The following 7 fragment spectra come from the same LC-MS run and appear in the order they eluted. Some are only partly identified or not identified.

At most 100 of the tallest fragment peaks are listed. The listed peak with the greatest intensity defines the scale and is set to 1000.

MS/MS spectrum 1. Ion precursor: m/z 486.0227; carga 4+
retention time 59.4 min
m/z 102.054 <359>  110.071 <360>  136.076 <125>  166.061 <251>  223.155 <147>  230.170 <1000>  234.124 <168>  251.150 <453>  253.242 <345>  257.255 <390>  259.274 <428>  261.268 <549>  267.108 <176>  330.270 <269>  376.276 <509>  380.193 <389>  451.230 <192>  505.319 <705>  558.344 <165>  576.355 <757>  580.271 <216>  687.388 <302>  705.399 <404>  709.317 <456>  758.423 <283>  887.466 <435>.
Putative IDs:
* IHEAEEAK(+229.16)VEAEK(+229.16) | confident, 99%
Theoretical neutral mass: 1940.0621 Da
Identified fragments: 376.276: y1, 505.319: y2, 576.355: y3, 705.399: y4, 251.150: b2, 380.193: b3, 451.230: b4, 580.271: b5, 709.317: b6, 558.344: y3-H2O, 687.388: y4-H2O, 223.155: a2, 267.108: int(HE), 102.054: immonium E, 110.071: immonium H, 230.170: intact tag

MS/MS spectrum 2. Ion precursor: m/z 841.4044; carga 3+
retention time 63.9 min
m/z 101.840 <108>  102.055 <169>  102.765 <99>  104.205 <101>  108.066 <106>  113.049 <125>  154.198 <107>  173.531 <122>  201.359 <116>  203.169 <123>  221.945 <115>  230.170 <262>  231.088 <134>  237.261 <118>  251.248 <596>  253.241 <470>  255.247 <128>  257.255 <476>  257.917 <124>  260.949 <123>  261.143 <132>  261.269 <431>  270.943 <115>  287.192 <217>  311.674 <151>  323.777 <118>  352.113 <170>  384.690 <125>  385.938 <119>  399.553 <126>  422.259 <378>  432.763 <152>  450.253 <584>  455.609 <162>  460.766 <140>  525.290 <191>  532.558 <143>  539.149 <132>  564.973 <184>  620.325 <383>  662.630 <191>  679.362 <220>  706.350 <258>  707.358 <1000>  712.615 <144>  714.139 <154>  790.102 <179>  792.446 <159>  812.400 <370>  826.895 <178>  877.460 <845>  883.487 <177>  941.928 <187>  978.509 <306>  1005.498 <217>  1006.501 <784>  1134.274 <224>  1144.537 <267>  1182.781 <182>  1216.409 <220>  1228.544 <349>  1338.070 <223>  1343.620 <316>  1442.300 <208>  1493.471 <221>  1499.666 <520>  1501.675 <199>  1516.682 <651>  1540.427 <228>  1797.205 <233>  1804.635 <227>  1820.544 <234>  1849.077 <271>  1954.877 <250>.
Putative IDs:
* (+229.16)-GYP(+15.99)GSIGEP(+15.99)GTTGEEGETGPRGR | tentative, 40%
* another sequence or form | tentative, 60%
Identified fragments: 1144.537: y11, 1516.682: y15, 287.192: b1, 450.253: b2, 620.325: b4, 707.358: b5, 877.460: b7, 1006.501: b8, 525.290: y5-NH3, 812.400: y8-NH3, 1228.544: y12-NH3, 1499.666: y15-NH3, 422.259: a2, 679.362: a5, 978.509: a8, 102.055: immonium E, 230.170: intact tag

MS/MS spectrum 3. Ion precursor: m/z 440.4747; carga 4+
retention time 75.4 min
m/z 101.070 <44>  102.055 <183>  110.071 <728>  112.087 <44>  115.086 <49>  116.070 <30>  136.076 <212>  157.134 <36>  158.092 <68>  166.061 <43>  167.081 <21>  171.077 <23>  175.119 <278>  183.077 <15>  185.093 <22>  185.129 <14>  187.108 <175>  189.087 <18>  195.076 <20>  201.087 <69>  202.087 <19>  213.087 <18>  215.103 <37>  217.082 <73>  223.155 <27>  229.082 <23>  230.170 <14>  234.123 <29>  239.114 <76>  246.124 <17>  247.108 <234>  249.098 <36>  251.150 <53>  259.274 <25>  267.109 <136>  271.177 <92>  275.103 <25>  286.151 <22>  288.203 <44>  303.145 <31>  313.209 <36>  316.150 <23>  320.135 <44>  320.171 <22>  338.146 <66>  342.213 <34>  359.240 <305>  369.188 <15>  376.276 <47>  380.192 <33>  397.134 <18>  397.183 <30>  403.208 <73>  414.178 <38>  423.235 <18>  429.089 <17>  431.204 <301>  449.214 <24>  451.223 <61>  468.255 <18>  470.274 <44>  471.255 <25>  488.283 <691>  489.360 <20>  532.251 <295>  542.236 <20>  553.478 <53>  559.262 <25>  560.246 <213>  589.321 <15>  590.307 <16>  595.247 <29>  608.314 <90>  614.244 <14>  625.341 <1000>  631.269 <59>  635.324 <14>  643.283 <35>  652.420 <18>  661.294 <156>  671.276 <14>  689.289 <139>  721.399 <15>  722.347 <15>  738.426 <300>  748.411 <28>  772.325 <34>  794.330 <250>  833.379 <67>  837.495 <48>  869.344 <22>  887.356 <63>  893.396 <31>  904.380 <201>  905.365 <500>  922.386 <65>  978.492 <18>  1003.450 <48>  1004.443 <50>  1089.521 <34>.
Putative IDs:
* QYREETDVIHEALR | confident, 99%
Theoretical neutral mass: 1757.8697 Da
Species: Mytilus galloprovincialis
Identified fragments: 175.119: y1, 288.203: y2, 359.240: y3, 488.283: y4, 625.341: y5, 738.426: y6, 837.495: y7, 922.386: b7, 158.092: y1-NH3, 271.177: y2-NH3, 342.213: y3-NH3, 470.274: y4-H2O, 471.255: y4-NH3, 608.314: y5-NH3, 721.399: y6-NH3, 468.255: y8-NH3^2+, 275.103: b2-NH3, 431.204: b3-NH3, 559.262: b4-H2O, 560.246: b4-NH3, 689.289: b5-NH3, 904.380: b7-H2O, 905.365: b7-NH3, 1003.450: b8-H2O, 101.070: a1, 157.134: int(AL-CO), 183.077: int(EA-H2O), 185.129: int(AL), 187.108: int(DV-CO), 189.087: int(TD-CO), 201.087: int(EA), 215.103: int(DV), 217.082: int(TD), 223.155: int(IH-CO), 239.114: int(HE-CO), 249.098: int(HE-H2O), 251.150: int(IH), 267.109: int(HE), 286.151: int(RE), 316.150: int(TDV), 320.135: int(HEA-H2O), 320.171: int(YR), 338.146: int(HEA), 380.192: int(IHE), 449.214: int(YRE), 102.055: immonium E, 110.071: immonium H, 112.087: immonium R-NH3, 136.076: immonium Y

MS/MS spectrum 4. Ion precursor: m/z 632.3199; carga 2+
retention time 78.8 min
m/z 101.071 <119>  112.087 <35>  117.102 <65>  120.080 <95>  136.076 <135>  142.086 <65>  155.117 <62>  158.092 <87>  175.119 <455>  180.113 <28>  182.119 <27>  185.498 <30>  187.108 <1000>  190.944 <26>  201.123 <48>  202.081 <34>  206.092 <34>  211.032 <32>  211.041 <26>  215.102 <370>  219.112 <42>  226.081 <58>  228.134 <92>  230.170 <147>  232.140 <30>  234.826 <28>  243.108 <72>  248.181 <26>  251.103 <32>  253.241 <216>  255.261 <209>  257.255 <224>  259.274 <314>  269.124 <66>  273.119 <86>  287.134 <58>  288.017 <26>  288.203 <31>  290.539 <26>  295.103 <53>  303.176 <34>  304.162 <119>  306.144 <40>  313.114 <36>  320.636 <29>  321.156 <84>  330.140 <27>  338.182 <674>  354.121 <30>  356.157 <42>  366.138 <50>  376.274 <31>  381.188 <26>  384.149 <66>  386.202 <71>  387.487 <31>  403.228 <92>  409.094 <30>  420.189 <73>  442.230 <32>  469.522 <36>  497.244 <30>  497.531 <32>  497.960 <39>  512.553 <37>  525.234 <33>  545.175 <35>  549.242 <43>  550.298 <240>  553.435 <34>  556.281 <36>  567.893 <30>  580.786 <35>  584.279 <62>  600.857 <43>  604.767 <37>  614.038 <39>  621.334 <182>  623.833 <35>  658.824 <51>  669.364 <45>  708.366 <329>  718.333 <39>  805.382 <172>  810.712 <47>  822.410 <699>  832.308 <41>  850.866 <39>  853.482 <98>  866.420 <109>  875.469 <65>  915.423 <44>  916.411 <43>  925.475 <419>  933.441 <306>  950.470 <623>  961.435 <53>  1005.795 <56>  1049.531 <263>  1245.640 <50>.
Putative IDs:
* DVVQNSAFVER | confident, 99%
Theoretical neutral mass: 1262.6255 Da
Identified fragments: 175.119: y1, 304.162: y2, 403.228: y3, 550.298: y4, 621.334: y5, 708.366: y6, 822.410: y7, 950.470: y8, 1049.531: y9, 215.102: b2, 442.230: b4, 158.092: y1-NH3, 287.134: y2-NH3, 386.202: y3-NH3, 805.382: y7-NH3, 933.441: y8-NH3, 187.108: a2, 202.081: int(NS), 219.112: int(AF), 228.134: int(VQ), 243.108: int(QN), 273.119: int(NSA), 306.144: int(SAF), 330.140: int(QNS), 420.189: int(NSAF), 101.071: immonium Q, 112.087: immonium R-NH3, 120.080: immonium F

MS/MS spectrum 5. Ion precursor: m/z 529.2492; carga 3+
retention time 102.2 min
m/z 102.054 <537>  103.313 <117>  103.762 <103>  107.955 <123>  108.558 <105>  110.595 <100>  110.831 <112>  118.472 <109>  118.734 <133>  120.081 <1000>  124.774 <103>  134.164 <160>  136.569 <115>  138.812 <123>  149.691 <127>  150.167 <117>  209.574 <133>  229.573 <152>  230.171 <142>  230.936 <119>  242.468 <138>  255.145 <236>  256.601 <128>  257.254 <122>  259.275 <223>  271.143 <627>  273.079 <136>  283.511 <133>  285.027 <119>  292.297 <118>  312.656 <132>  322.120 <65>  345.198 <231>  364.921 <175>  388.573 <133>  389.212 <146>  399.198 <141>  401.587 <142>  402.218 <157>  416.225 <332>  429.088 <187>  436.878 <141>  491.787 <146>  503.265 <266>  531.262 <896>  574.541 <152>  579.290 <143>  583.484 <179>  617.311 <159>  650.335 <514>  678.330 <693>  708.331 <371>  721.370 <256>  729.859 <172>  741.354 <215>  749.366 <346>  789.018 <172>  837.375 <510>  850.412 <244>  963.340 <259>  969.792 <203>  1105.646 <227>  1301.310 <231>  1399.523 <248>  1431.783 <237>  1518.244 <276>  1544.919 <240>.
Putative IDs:
* (+229.16)-N(+0.98)GEFAEEYSGPR | confident, 99%
Theoretical neutral mass: 1584.7259 Da
Species: Mytilus galloprovincialis
Identified fragments: 416.225: y4, 579.290: y5, 708.331: y6, 837.375: y7, 345.198: b1, 402.218: b2, 531.262: b3, 678.330: b4, 749.366: b5, 255.145: y2-NH3, 399.198: y4-NH3, 503.265: a3, 650.335: a4, 721.370: a5, 102.054: immonium E, 120.081: immonium F, 230.171: intact tag

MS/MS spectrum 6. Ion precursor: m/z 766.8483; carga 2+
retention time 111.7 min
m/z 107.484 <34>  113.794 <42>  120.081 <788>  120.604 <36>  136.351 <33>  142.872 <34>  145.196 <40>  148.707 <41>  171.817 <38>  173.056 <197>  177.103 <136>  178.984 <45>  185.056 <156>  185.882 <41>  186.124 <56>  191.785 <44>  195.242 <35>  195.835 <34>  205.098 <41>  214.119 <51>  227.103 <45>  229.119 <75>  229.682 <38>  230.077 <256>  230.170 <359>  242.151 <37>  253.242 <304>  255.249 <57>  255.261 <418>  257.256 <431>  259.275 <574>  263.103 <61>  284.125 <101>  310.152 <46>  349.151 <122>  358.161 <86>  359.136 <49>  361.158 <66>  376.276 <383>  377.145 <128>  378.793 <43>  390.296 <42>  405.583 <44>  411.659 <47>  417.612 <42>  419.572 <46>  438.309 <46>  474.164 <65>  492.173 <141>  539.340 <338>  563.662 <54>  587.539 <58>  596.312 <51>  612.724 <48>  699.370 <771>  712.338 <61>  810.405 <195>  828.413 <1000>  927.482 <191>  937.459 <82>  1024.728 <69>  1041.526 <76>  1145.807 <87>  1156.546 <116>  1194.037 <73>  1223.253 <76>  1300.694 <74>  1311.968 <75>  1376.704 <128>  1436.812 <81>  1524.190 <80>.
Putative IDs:
* DGGFDNVEC(+57.02)YK(+229.16) | confident, 99%
Theoretical neutral mass: 1531.6816 Da
Species: Mytilus galloprovincialis
Identified fragments: 376.276: y1, 539.340: y2, 699.370: y3, 828.413: y4, 927.482: y5, 1041.526: y6, 1156.546: y7, 173.056: b2, 230.077: b3, 377.145: b4, 492.173: b5, 810.405: y4-H2O, 359.136: b4-H2O, 474.164: b5-H2O, 349.151: a4, 177.103: int(GF-CO), 186.124: int(NV-CO), 205.098: int(GF), 214.119: int(NV), 229.119: int(VE), 263.103: int(FD), 120.081: immonium F, 230.170: intact tag

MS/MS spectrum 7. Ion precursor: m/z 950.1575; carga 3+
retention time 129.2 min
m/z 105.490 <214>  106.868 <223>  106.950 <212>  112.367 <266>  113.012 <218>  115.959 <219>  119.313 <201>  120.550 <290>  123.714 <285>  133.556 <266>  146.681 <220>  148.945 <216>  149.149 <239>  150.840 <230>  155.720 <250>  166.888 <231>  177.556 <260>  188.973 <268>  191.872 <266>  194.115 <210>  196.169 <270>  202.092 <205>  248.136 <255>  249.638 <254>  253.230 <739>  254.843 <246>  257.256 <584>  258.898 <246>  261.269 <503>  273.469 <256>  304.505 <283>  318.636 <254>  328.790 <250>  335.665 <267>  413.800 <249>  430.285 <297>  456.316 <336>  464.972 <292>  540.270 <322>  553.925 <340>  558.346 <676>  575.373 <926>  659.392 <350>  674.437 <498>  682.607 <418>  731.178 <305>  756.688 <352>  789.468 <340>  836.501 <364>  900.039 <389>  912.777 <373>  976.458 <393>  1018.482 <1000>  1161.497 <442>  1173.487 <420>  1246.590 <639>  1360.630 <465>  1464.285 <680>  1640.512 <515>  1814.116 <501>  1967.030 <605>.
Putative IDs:
* (+229.16)-SIQTEN(+0.98)DLDNTQTQLQDVQAK(+229.16) | fairly confident, 85%
* another sequence or form | doubtful, 15%
Theoretical neutral mass: 2847.4504 Da
Identified fragments: 575.373: y3, 674.437: y4, 789.468: y5, 430.285: b2, 558.346: b3, 659.392: b4, 1018.482: b7, 1246.590: b9, 1360.630: b10

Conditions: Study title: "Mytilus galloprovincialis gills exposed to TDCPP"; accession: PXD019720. Taxon: Mytilus galloprovincialis. Recorded for this sample: run type: fraction series; material: gills; mixed conditions: control, solvent control (acetone) and TDCPP 10 µg/L at 7 and 28 days; extract: high pH reversed-phase peptide fraction; fraction: fraction 1. For digestion, trypsin was used. The spectra were recorded on LTQ Orbitrap Elite.